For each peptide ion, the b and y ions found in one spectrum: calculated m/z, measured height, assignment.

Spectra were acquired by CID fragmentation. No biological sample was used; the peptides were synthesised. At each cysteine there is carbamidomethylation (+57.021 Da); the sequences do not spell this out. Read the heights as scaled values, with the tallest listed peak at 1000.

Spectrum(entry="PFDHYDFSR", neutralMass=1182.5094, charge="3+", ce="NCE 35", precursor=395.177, ions=[(824.369, 10, "y6"), (775.305, 10, "b6"), (687.310, 260, "y5"), (660.278, 30, "b5"), (543.736, 1000, "y8++"), (524.246, 730, "y4"), (505.206, 70, "b8++"), (497.214, 540, "b4"), (470.201, 600, "y7++"), (461.690, 180, "b7++"), (412.688, 240, "y6++"), (409.219, 630, "y3"), (388.156, 560, "b6++"), (360.155, 130, "b3"), (344.158, 390, "y5++"), (330.642, 180, "b5++"), (262.151, 100, "y2"), (249.111, 200, "b4++"), (245.128, 100, "b2"), (205.113, 20, "y3++"), (175.119, 50, "y1"), (131.579, 70, "y2++")])

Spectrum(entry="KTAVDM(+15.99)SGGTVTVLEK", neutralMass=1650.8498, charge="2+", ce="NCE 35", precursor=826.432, ions=[(1523.762, 121, "y15"), (1505.752, 293, "b15"), (1422.714, 207, "y14"), (1376.709, 345, "b14"), (1351.677, 172, "y13"), (1263.625, 431, "b13"), (1252.609, 552, "y12"), (1164.557, 172, "b12"), (1137.582, 1000, "y11"), (1063.509, 276, "b11"), (990.547, 414, "y10"), (964.440, 69, "b10"), (903.515, 362, "y9"), (863.393, 52, "b9"), (846.493, 155, "y8"), (806.371, 69, "b8"), (789.472, 121, "y7"), (762.385, 293, "y15++"), (753.379, 224, "b15++"), (749.350, 155, "b7"), (711.861, 52, "y14++"), (688.424, 155, "y6"), (676.342, 86, "y13++"), (662.318, 103, "b6"), (632.316, 52, "b13++"), (626.808, 52, "y12++"), (589.356, 362, "y5"), (582.782, 86, "b12++"), (569.295, 52, "y11++"), (532.258, 52, "b11++"), (515.282, 569, "b5"), (488.308, 190, "y4"), (482.724, 34, "b10++"), (452.261, 52, "y9++"), (403.689, 17, "b8++"), (400.255, 138, "b4"), (389.239, 379, "y3"), (276.155, 155, "y2")])

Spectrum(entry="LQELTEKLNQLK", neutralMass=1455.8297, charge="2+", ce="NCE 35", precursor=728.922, ions=[(1310.731, 240, "b11"), (1215.694, 830, "y10"), (1197.647, 300, "b10"), (1086.652, 540, "y9"), (1069.589, 310, "b9"), (973.568, 980, "y8"), (955.546, 440, "b8"), (872.520, 460, "y7"), (842.462, 70, "b7"), (743.477, 560, "y6"), (714.367, 260, "b6"), (672.380, 310, "y11++"), (655.869, 140, "b11++"), (615.382, 470, "y5"), (608.351, 1000, "y10++"), (599.327, 740, "b10++"), (585.324, 110, "b5"), (543.830, 120, "y9++"), (535.298, 60, "b9++"), (502.298, 470, "y4"), (487.287, 60, "y8++"), (484.277, 160, "b4"), (478.277, 30, "b8++"), (436.764, 40, "y7++"), (421.735, 40, "b7++"), (388.255, 80, "y3"), (372.242, 70, "y6++"), (371.193, 530, "b3"), (260.197, 60, "y2"), (242.150, 300, "b2")])

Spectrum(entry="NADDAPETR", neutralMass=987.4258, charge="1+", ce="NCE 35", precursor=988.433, ions=[(874.390, 20, "y8"), (803.353, 50, "y7"), (688.326, 350, "y6"), (573.299, 1000, "y5"), (502.262, 70, "y4"), (276.167, 10, "y2")])

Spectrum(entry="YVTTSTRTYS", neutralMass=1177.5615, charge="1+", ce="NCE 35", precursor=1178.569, ions=[(1073.526, 1000, "b9"), (1015.505, 40, "y9"), (916.437, 90, "y8"), (910.463, 290, "b8"), (815.389, 180, "y7"), (809.415, 740, "b7"), (714.342, 130, "y6"), (653.314, 20, "b6"), (627.310, 100, "y5"), (552.266, 30, "b5"), (526.262, 60, "y4"), (465.234, 50, "b4")])

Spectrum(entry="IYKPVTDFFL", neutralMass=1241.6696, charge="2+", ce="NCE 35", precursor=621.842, ions=[(1129.593, 70, "y9"), (1111.582, 190, "b9"), (966.529, 430, "y8"), (964.514, 500, "b8"), (838.435, 590, "y7"), (817.445, 130, "b7"), (741.382, 20, "y6"), (702.419, 80, "b6"), (642.313, 80, "y5"), (601.371, 190, "b5"), (565.300, 140, "y9++"), (556.295, 1000, "b9++"), (541.266, 70, "y4"), (502.302, 20, "b4"), (482.761, 150, "b8++"), (426.239, 110, "y3"), (409.226, 30, "b7++"), (405.250, 170, "b3"), (351.713, 40, "b6++"), (279.170, 200, "y2"), (277.155, 110, "b2")])